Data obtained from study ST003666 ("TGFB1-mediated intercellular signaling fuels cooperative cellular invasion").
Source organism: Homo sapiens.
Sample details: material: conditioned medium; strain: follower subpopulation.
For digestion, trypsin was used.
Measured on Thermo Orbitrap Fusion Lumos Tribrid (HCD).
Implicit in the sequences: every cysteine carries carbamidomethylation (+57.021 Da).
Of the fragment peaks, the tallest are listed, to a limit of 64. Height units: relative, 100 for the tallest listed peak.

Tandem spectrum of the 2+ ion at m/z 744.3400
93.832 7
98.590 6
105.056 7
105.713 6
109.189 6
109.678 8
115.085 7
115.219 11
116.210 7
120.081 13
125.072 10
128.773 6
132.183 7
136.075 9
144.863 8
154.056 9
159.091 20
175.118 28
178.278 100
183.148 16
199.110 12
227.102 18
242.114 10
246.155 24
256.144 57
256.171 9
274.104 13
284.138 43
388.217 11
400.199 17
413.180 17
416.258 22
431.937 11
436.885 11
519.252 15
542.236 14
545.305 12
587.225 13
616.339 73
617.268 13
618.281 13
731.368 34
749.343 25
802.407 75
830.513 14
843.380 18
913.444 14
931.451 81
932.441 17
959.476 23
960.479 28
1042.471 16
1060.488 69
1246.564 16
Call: SGPWEEADAEAVAR - 0.99
Molecular formula: C63H94N18O24
Precursor mass error: -2.3 ppm
Bond coverage: 10 of 13
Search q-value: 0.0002
Source protein: Latent-transforming growth factor beta-binding protein 4 (LTBP4, Q8N2S1)
Location: 241-254
Species: Homo sapiens
Specificity: one end was not made by the enzyme
Residues the ladder does not order: S1-P3, A11-V12
Peaks accounted for: [(159.091, "imm(W)"), (175.118, "y1"), (242.114, "b3"), (246.155, "y2"), (256.144, "internal PW-CO"), (284.138, "internal PW"), (413.180, "internal PWE"), (416.258, "y4"), (545.305, "y5"), (616.339, "y6"), (731.368, "y7"), (802.407, "y8"), (913.444, "y9-H2O"), (931.451, "y9"), (1042.471, "y10-H2O"), (1060.488, "y10"), (1246.564, "y11")]